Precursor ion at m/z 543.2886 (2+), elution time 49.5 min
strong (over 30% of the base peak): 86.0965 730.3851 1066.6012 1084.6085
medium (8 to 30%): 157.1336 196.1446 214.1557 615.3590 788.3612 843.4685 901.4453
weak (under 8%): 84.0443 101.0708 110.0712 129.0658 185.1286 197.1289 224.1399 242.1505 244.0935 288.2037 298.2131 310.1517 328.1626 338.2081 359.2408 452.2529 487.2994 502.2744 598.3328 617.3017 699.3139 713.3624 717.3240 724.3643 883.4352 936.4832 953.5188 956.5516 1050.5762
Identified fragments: [(328.16, "y3 +HTA"), (717.32, "y6 +EM[+15.9949]I"), (788.36, "y7 +A"), (901.45, "y8 +I"), (185.13, "b2 +AL"), (298.21, "b3 +I"), (310.15, "y3-H2O"), (699.31, "y6-H2O"), (724.36, "y7-CH4SO"), (883.44, "y8-H2O"), (157.13, "a2"), (84.04, "immonium E-H2O"), (86.10, "immonium L/I"), (110.07, "immonium H")]
First choice: ALIAEM[+15.9949]IHTA
Estimated confidence: probable
Also possible: none
Mods: oxidation on M6; Formula: C47H80N12O15S; Monoisotopic mass: 1084.5587 Da; Mass error: +3.6 ppm; Explained intensity: 25%; Backbone bonds with an ion: 4 of 9; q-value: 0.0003; Taxon: Homo sapiens; Neutral mass: 1084.563 Da
Probable second peptide in the scan: QLIDQQARL/2 at m/z 542.81, with b2 242.15, y2 288.20, y3 359.24, y4 487.30, y5 615.36, y6 730.39, y7 843.47, b8 953.52, y8 956.55

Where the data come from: In terms of species, the sample is from Homo sapiens. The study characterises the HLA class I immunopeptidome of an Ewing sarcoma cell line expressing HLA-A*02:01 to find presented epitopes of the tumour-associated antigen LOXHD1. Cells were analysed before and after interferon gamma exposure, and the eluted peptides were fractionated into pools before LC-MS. Experimental condition: run type: fraction series; strain: SK-N-MC expressing HLA-A*02:01; material: cells; health: Ewing sarcoma; treatment: untreated; extract: HLA class I peptides (bb7.2 immunoprecipitation); fraction: 7. Protease: none. Acquisition instrument: Orbitrap Fusion.